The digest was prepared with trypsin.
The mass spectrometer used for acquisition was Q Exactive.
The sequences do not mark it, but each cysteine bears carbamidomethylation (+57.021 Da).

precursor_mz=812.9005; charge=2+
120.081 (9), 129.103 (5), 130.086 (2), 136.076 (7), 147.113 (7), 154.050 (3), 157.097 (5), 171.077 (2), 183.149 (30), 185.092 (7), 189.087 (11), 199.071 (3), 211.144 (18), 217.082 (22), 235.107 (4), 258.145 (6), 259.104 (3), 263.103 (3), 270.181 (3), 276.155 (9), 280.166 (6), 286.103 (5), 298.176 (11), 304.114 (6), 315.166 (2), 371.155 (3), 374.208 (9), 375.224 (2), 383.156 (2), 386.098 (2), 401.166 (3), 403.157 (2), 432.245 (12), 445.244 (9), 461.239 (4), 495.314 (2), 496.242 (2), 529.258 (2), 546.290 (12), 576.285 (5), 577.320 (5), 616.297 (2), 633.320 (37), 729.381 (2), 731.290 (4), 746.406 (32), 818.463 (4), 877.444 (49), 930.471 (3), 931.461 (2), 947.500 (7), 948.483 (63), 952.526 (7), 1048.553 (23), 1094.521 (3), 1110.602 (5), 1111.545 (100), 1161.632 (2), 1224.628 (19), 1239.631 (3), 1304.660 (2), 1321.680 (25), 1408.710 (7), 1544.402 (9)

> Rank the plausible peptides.
SESPIYAMLSNGVEK
Posterior probability: 99%

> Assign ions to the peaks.
129.103 -> y1-H2O; 130.086 -> y1-NH3; 136.076 -> imm. Y; 147.113 -> y1; 157.097 -> GV internal; 183.149 -> PI-CO internal; 185.092 -> SP internal; 189.087 -> a2; 199.071 -> b2-H2O; 211.144 -> PI internal; 217.082 -> b2; 235.107 -> YA internal; 258.145 -> y2-H2O; 259.104 -> SNG internal; 276.155 -> y2; 280.166 -> SPI-H2O internal; 286.103 -> b3-H2O; 298.176 -> SPI internal; 304.114 -> b3; 315.166 -> LSN internal; 374.208 -> PIY internal; 375.224 -> y3; 383.156 -> b4-H2O; 401.166 -> b4; 432.245 -> y4; 445.244 -> PIYA internal; 461.239 -> SPIY internal; 496.242 -> b5-H2O; 529.258 -> y5-NH3; 546.290 -> y5; 576.285 -> PIYAM internal; 616.297 -> y6-NH3; 633.320 -> y6; 729.381 -> y7-NH3; 746.406 -> y7; 877.444 -> y8; 930.471 -> y9-H2O; 931.461 -> y9-NH3; 948.483 -> y9; 1094.521 -> y10-NH3; 1111.545 -> y10; 1224.628 -> y11; 1304.660 -> y12-NH3; 1321.680 -> y12; 1408.710 -> y13